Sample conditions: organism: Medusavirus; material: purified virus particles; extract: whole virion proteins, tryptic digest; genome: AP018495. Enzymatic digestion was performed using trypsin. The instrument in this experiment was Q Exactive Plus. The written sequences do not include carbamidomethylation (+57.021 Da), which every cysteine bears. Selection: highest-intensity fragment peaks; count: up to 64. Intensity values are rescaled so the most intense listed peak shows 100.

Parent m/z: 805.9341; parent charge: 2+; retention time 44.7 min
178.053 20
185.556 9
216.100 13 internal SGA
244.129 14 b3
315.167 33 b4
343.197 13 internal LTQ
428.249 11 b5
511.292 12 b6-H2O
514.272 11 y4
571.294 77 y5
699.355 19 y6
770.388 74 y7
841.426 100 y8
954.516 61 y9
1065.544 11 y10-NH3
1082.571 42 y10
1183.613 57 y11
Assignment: VSGALTQLAAQGPQNR
ID confidence: 99%
Modifications: none | Elemental formula: C67H115N23O23 | Calculated mass: 1609.8536 Da | Error: +0.0 ppm | Intensity explained: 95% | Backbone bonds with an ion: 10 of 15 | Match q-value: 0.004 | Cleavage: one end was not made by the enzyme | Order not fixed by the main ion series: V1-G3, P13-R16